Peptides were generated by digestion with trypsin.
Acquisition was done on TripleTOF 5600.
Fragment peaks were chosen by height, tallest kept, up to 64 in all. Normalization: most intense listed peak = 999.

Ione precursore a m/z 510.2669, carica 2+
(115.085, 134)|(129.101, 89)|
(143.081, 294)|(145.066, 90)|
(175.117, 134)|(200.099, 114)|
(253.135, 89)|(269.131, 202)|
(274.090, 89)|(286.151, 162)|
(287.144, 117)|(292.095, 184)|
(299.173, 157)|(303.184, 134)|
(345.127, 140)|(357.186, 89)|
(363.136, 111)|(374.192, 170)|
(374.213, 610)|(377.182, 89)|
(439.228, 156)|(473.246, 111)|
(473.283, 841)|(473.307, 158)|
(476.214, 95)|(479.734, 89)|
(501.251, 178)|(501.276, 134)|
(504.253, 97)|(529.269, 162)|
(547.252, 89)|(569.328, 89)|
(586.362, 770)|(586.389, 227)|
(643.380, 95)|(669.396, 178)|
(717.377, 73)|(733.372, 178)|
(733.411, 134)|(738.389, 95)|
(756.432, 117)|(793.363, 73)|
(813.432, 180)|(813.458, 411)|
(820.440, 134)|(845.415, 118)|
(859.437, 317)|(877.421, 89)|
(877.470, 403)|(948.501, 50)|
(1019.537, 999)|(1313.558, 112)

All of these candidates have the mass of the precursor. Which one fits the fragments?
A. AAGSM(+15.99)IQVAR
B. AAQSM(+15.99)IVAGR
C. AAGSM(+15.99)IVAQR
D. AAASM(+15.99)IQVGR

C fits best.

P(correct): 0.99
Peak labels: 115.09 a2; 143.08 b2; 175.12 y1; 200.10 b3; 269.13 b4-H2O; 274.09 int. GSM(+15.99)-H2O; 286.15 y2-NH3; 287.14 b4; 292.10 int. GSM(+15.99); 299.17 int. VAQ; 303.18 y2; 357.19 y3-NH3; 363.14 int. AGSM(+15.99); 374.21 y3; 439.23 y8^2; 473.28 y4; 501.28 parent-H2O^2; 547.25 b6; 569.33 y5-NH3; 586.36 y5; 669.40 y6-CH4SO; 717.38 b8; 733.41 y6; 756.43 y7-CH4SO; 813.46 y8-CH4SO; 820.44 y7; 845.42 b9; 859.44 y8-H2O; 877.47 y8; 948.50 y9; 1019.54 parent